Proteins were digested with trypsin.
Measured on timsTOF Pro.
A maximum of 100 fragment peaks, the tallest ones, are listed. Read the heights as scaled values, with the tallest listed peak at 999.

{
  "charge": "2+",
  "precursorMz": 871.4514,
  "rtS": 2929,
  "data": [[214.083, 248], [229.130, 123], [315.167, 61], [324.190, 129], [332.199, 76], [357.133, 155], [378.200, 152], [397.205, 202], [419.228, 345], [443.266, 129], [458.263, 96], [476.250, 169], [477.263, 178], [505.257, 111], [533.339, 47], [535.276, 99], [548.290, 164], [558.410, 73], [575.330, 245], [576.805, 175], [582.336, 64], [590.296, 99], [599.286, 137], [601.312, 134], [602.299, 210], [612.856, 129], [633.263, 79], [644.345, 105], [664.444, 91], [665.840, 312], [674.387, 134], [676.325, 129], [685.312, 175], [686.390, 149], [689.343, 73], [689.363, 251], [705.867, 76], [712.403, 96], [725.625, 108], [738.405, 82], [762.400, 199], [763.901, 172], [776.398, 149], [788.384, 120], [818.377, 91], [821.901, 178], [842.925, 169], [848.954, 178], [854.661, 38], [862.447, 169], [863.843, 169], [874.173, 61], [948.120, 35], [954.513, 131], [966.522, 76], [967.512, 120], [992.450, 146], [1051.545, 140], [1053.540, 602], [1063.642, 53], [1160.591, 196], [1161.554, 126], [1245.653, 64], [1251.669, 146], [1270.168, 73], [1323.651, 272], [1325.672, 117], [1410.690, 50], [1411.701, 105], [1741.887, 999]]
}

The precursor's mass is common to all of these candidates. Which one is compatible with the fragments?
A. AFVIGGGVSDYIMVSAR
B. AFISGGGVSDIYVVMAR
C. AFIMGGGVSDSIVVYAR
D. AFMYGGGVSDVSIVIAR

AFISGGGVSDIYVVMAR, candidate B.

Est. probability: 0.99
Annotation:
575.330  y5
738.405  y6
966.522  y8
1053.540  y9
576.805  y10^2
1323.651  y13
1410.690  y14
705.867  y14^2
762.400  y15^2
332.199  b3
419.228  b4
476.250  b5
590.296  b7
689.363  b8
776.398  b9
229.130  y2-NH3
862.447  p-H2O^2
1741.887  p
315.167  int(ISGG)